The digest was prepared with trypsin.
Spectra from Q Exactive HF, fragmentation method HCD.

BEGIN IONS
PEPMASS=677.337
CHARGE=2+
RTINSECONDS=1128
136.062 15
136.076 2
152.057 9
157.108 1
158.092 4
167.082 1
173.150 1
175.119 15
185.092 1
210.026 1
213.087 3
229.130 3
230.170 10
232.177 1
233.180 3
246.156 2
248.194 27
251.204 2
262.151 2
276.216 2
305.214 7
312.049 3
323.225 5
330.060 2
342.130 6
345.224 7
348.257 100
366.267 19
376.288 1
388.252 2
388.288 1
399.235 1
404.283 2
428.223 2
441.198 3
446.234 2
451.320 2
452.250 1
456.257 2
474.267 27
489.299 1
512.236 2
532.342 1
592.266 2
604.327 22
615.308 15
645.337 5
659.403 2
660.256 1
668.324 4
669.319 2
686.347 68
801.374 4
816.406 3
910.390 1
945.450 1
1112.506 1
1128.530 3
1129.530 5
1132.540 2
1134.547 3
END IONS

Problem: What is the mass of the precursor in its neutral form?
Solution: Subtract 1.00728 from the m/z and multiply the result by 2: 1352.659 Da.

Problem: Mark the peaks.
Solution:
686.347	y6
474.267	y4
604.327	b3-CH4SO
175.119	y1
345.224	y3
305.214	cleaved tag
342.130	internal PDE
645.337	precursor-CH4SO(2+)
801.374	y7
668.324	b3
158.092	y1-NH3
816.406	b5-CH4SO
441.198	internal PDEV
229.130	y2-NH3
669.319	y6-NH3
456.257	y4-H2O
512.236	internal PDEVA
246.156	y2
945.450	b6-CH4SO
157.108	y1-H2O
489.299	b2-CH4SO
452.250	b1

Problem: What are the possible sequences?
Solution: [+304.2071]-M[+15.9949]TDPDEVAR [99%]

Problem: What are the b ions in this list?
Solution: b1 and b3.

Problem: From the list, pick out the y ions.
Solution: y1, y2, y3, y4, y6 and y7.

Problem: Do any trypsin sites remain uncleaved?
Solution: Missed cleavages: none.

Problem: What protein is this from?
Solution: Friend leukemia integration 1 transcription factor (Fli1, P26323), residues 311 to 319; the same sequence is also encoded elsewhere (other genes: 1).